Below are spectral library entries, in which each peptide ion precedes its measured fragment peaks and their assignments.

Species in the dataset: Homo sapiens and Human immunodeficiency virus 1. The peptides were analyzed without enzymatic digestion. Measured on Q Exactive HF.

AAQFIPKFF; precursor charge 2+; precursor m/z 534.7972
75.044 : 18;
84.081 : 8 (immonium K-NH3);
86.096 : 22 (immonium L/I);
101.071 : 20 (immonium Q);
113.060 : 8;
115.087 : 9 (a2);
120.081 : 100 (immonium F);
129.055 : 7;
129.102 : 17;
131.070 : 33;
143.081 : 8 (b2);
149.037 : 7;
149.081 : 19;
165.068 : 25;
166.087 : 12 (y1);
167.047 : 6;
167.081 : 8;
191.118 : 47;
203.128 : 9;
205.107 : 10;
219.113 : 34;
223.073 : 9;
223.118 : 6;
226.155 : 26;
241.084 : 6;
271.140 : 9 (b3);
373.223 : 8 (int. PKF);
418.208 : 5 (b4);
441.250 : 6 (y3);
538.302 : 32 (y4);
651.387 : 5 (y5);
665.380 : 40;
780.407 : 11;
833.314 : 9;
851.324 : 10;
851.445 : 31;
908.503 : 8;
922.364 : 26;
922.482 : 11;
1069.430 : 22
Reliability: firm, 99%

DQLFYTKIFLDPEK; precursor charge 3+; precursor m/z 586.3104
129.102 : 87 (y1-H2O);
132.102 : 15;
133.061 : 45;
136.076 : 66 (immonium Y);
147.102 : 32;
147.113 : 16 (y1);
165.055 : 14;
166.087 : 79;
182.082 : 39;
184.074 : 31;
203.128 : 25;
226.083 : 14 (b2-H2O);
227.066 : 21 (b2-NH3);
233.165 : 29 (int. LF-CO);
244.093 : 85 (b2);
261.133 : 22;
261.160 : 17 (int. LF);
263.139 : 23;
267.116 : 36;
310.213 : 20;
312.138 : 18;
339.203 : 14;
357.177 : 18 (b3);
373.208 : 100 (y3);
451.230 : 16;
457.302 : 14;
477.217 : 43;
488.235 : 14 (y4);
500.217 : 14;
576.285 : 14;
599.286 : 17;
601.319 : 14 (y5);
748.388 : 42 (y6);
861.472 : 34 (y7);
869.453 : 18;
885.492 : 24;
1090.615 : 28 (y9);
1253.678 : 33 (y10);
1400.744 : 25 (y11);
1513.829 : 16 (y12)
Reliability: firm, 99%